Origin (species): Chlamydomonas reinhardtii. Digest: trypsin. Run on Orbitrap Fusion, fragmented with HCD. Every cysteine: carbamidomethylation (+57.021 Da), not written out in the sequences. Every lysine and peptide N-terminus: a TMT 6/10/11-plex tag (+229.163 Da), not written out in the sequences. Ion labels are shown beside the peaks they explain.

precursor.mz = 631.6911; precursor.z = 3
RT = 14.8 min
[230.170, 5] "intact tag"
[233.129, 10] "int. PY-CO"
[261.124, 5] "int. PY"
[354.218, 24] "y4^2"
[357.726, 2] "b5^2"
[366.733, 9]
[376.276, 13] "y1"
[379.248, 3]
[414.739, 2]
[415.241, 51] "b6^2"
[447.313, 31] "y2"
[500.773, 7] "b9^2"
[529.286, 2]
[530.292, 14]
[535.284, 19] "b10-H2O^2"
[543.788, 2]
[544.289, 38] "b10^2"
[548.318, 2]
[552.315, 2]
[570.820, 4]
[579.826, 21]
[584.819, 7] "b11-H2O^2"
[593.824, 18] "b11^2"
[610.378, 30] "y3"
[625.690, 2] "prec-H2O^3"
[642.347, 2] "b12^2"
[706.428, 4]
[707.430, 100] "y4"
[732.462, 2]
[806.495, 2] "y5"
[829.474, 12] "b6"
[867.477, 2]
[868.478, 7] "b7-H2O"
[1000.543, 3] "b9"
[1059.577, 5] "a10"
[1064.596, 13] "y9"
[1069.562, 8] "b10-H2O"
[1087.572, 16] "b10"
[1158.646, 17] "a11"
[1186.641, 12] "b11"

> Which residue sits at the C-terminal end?
It is lysine (K).

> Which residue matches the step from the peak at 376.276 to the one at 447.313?
The residue matching the gap of 71.037 is alanine (A), residue mass 71.037.

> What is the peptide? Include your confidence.
1. RGALSN(+0.98)GGGSVPYAK	99%

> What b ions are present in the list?
b5, b6, b9, b10, b11 and b12.

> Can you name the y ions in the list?
y1, y2, y3, y4, y5 and y9.

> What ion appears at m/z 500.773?
The ion observed at m/z 500.773 is b9^2. It represents the first 9 residues (RGALSNGGG), charge 2+.

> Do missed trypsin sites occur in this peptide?
1 altogether: after R1.